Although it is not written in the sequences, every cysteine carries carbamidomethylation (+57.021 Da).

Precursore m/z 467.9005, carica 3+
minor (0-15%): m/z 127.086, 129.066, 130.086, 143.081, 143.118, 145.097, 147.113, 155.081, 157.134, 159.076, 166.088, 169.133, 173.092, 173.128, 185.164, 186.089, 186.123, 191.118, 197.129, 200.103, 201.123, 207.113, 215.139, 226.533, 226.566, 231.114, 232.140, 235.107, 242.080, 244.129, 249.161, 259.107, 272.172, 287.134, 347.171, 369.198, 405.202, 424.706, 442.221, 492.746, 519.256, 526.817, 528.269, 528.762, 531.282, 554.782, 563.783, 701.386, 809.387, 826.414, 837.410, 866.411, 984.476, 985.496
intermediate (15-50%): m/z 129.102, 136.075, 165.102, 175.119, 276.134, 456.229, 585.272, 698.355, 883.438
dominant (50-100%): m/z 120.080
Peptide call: FQAATGQLESHGR (prob. 99%)
PTMs: none | Calculated mass: 1400.6797 Da | Mass error: -0.0 ppm | Explained intensity: 62% | Residues whose order the peaks leave open: F1-Q2
Annotated peaks:
F immonium 120.080
AA internal 143.081
AT-CO internal 145.097
AT-H2O internal 155.081
TG internal 159.076
AT internal 173.092
y1 175.119
GQ internal 186.089
QA internal 200.103
y2 232.140
AAT internal 244.129
b2-NH3 259.107
b2 276.134
TGQ internal 287.134
b3 347.171
y3 369.198
y7-NH3^2 405.202
y8^2 442.221
y4 456.229
y9^2 492.746
b5 519.256
y10^2 528.269
y11-H2O^2 554.782
y11^2 563.783
y5 585.272
y6 698.355
y7-NH3 809.387
y7 826.414
y8-NH3 866.411
y8 883.438
y9 984.476

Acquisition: Proteins run on SDS-PAGE (short or long migration), excised from a single band, with or without cysteine reduction/alkylation, trypsin digestion; Orbitrap Exploris 480 data-dependent acquisition. The sample: material: tomb wall material. Protein cleavage by trypsin. Run on Orbitrap Exploris 480.